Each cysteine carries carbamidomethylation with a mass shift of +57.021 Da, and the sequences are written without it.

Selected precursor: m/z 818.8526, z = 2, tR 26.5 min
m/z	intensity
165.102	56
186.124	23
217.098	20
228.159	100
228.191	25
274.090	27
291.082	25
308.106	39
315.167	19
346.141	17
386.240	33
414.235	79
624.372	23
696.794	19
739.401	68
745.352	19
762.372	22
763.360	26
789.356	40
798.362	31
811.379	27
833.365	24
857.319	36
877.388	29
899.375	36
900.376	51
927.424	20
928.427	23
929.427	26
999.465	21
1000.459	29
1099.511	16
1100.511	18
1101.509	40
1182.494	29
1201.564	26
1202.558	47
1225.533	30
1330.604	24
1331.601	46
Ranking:
#1 FCETTATEQCYVK (good)
Molecular formula: C69H105N17O25S2; Precursor mass error: -0.2 ppm; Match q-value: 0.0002; From protein: Uncharacterized protein (A0A9L0SPJ1); Precursor neutral mass: 1635.691 Da; Residues whose order the peaks leave open: F1-C2, E3-T4, T5-A6, T7-K13
Labelled peaks: 927.424 -> y7 | 1099.511 -> y9 | 308.106 -> b2 | 928.427 -> y7 M+1 | 929.427 -> y7 M+2 | 1100.511 -> y9 M+1

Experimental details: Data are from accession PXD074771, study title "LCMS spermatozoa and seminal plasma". The sample material stems from Equus caballus. Recorded for this sample: material: spermatozoa (semen pellet). The proteins underwent trypsin digestion. Mass spectrometer: Q Exactive HF. Fragmentation method: HCD.